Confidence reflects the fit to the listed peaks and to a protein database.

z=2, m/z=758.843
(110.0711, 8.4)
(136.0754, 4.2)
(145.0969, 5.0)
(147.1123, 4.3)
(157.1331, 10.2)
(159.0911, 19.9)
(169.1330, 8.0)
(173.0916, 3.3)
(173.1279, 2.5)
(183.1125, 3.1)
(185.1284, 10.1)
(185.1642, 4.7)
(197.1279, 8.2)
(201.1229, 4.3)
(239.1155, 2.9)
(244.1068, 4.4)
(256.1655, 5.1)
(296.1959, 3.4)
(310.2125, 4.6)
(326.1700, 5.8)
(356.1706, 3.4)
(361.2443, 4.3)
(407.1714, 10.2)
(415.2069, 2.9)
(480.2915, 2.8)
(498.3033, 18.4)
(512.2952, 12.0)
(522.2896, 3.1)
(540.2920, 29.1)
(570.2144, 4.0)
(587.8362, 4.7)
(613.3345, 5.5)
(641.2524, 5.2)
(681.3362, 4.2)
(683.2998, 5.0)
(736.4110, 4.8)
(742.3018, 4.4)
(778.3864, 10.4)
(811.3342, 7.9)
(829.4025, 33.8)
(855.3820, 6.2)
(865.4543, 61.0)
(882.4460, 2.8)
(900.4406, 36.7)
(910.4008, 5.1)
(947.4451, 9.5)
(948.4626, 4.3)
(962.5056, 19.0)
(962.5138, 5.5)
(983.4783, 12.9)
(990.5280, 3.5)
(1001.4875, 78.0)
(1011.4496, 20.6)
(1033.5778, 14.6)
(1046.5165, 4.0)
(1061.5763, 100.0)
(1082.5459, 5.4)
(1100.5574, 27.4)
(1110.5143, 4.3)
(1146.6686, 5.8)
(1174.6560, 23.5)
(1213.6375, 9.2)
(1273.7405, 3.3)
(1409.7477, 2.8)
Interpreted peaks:
ion	m/z
y1 +K	147.11
y6	811.33
y7 +V	910.40
y8 +T	1011.45
y9 +V	1110.51
b3 +YGW	407.17
y8-CH4SO	947.45
y9-CH4SO	1046.52
Imm-Y	136.08
Imm-W	159.09
Top hit: YGWVTVEC[+57.0215]DM[+15.9949]LK
Match confidence: fairly high
Formula: C67H101N15O21S2; Monoisotopic mass: 1515.6738 Da; Residues whose order the peaks leave open: Y1-W3, E7-L11

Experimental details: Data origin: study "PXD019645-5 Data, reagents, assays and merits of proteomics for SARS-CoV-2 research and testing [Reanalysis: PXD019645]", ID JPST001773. The digestion used trypsin. Instrument used: Orbitrap Fusion Lumos.